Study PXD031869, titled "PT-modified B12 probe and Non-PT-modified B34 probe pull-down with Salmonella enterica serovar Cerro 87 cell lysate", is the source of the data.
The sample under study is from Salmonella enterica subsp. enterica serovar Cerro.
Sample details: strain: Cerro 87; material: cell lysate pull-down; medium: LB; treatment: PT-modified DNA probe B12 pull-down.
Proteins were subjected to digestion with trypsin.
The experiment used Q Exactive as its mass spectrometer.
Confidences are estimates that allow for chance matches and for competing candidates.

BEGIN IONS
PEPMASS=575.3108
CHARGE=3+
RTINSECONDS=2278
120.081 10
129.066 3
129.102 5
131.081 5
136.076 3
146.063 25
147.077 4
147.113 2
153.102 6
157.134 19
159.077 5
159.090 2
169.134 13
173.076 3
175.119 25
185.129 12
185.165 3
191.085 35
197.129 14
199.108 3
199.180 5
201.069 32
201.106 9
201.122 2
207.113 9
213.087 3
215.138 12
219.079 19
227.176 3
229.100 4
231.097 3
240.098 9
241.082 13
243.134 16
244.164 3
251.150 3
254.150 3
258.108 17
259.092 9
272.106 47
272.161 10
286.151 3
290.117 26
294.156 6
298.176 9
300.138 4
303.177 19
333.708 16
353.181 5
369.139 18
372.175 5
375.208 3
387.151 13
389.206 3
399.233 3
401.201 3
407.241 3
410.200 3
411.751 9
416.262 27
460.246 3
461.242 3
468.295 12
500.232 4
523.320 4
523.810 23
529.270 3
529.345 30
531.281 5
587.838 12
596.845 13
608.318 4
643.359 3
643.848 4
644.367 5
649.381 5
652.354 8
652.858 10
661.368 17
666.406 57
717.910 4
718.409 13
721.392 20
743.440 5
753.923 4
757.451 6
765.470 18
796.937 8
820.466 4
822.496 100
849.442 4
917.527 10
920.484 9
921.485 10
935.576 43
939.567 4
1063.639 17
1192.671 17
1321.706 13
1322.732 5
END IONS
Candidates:
- MSALEEQLGVHLIQR (confidence 0.99)
Monoisotopic mass: 1722.9087 Da; Precursor mass error: +1.1 ppm; Bonds covered: 14 of 14; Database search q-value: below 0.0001; Protein's organism: Salmonella enterica; Order not fixed by the main ion series: none
Explained peaks:
175.119 y1
303.177 y2
416.262 y3
529.345 y4
666.406 y5
333.708 y5++
765.470 y6
822.496 y7
411.751 y7++
935.576 y8
468.295 y8++
1063.639 y9
1192.671 y10
596.845 y10++
1321.706 y11
661.368 y11++
717.910 y12++
796.937 y14++
219.079 b2
290.117 b3
286.151 y2-NH3
399.233 y3-NH3
649.381 y5-NH3
523.810 y9-NH3++
587.838 y10-H2O++
652.354 y11-H2O++
652.858 y11-NH3++
201.069 b2-H2O
272.106 b3-H2O
191.085 a2
131.081 int. SA-CO
157.134 int. AL-CO
159.077 int. SA
185.129 int. AL
199.180 int. LI-CO
215.138 int. LE-CO
227.176 int. LI
231.097 int. EE-CO
240.098 int. EQ-H2O
241.082 int. EE-H2O
243.134 int. LE
251.150 int. HL
254.150 int. SAL-H2O
258.108 int. EQ
259.092 int. EE
272.161 int. SAL
294.156 int. GVH
369.139 int. EEQ-H2O
372.175 int. LEE
387.151 int. EEQ
401.201 int. SALE
407.241 int. LGVH